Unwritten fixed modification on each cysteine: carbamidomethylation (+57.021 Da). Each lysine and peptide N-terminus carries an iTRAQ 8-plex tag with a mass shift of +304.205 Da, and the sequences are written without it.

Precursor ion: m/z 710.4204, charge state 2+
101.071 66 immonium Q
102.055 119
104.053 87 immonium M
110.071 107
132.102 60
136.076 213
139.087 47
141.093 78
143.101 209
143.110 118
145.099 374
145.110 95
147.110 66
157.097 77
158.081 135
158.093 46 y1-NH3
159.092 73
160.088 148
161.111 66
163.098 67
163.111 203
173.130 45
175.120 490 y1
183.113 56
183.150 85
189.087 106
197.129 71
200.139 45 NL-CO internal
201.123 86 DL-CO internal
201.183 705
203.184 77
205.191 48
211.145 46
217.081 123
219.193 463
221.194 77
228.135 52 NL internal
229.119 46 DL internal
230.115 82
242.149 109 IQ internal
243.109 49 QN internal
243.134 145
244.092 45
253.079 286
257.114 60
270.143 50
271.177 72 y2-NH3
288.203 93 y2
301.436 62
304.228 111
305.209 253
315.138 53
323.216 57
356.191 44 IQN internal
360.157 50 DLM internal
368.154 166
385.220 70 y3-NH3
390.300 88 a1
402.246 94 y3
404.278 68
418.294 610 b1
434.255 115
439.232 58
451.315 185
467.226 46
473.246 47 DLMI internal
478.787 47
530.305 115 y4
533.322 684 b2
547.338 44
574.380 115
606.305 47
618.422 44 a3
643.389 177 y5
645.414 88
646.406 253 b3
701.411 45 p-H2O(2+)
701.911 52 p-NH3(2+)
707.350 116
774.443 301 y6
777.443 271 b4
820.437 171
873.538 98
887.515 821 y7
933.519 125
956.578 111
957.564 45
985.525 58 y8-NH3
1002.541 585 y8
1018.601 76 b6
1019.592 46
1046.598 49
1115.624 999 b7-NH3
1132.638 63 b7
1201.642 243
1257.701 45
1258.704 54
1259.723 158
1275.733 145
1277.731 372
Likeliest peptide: LDLMIQNLR - high, 99%
Modifications: only the fixed ones; Monoisotopic mass: 1418.8222 Da; Matched intensity: 46%; Bonds covered: 8 of 8; Protein match: Fasciclin-2 (C7M84_001105, A0A3R7QIP8); Species: Penaeus vannamei; Observed mass: 1418.826 Da; Residues the ladder does not order: none

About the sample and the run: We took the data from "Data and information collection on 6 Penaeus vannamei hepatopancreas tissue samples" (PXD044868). Species: Penaeus vannamei. Peptides were generated by digestion with trypsin. Source instrument: Q Exactive HF.